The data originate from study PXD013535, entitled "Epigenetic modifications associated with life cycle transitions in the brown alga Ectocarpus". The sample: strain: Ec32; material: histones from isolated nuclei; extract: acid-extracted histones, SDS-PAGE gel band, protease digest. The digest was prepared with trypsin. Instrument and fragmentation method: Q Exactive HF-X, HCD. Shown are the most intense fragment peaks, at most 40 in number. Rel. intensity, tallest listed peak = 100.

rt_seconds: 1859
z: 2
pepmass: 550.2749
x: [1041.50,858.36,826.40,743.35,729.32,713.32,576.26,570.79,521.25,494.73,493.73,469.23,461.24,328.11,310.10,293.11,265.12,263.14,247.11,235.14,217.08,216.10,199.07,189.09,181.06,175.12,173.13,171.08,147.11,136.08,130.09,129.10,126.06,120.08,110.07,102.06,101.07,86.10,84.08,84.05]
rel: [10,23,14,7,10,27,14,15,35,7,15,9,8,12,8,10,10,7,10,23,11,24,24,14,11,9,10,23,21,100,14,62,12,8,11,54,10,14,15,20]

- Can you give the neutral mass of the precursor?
  From (m/z − 1.00728) × 2 we get 1098.535 Da.

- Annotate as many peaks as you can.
  y1 +R 175.12, y5 729.32, y6 +E 858.36, y7++ +K 493.73, Imm-E-H2O 84.05, Imm-K-NH3 84.08, Imm-L/I 86.10, Imm-E 102.06, Imm-F 120.08, Imm-Y 136.08

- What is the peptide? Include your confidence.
  IKEYFEDR
Conf.: 0.98